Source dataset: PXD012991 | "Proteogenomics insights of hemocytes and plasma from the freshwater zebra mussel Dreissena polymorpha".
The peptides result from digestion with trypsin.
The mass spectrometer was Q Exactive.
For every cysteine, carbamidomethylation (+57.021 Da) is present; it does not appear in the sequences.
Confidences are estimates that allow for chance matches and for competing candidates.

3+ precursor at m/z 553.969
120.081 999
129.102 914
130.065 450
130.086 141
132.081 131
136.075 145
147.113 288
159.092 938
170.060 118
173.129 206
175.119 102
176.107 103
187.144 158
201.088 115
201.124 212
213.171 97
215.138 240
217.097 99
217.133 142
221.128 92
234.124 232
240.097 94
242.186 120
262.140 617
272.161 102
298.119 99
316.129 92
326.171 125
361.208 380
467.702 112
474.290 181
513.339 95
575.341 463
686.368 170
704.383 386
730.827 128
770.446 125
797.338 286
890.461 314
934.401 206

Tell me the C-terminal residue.
K = lysine.

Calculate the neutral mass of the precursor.
The m/z less the proton mass (1.00728), all multiplied by 3, is 1658.885 Da.

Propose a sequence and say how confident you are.
LKSLAEQWETLVDK, 0.99

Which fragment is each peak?
mz,ion
129.102,y1-18
130.086,y1-17
147.113,y1
159.092,immonium W
173.129,SL-28 internal
187.144,TL-28 internal
201.088,AE internal
201.124,SL internal
215.138,TL internal
242.186,b2
262.140,y2
272.161,SLA internal
298.119,WE-18 internal
316.129,WE internal
361.208,y3
474.290,y4
513.339,b5
575.341,y5
686.368,y6-18
704.383,y6
770.446,b7
890.461,y7

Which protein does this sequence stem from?
SH3 domain-containing protein (DPMN_194384, A0A9D3XYY4), residues 1284 to 1297 (not unique: other genes encoding it, 1).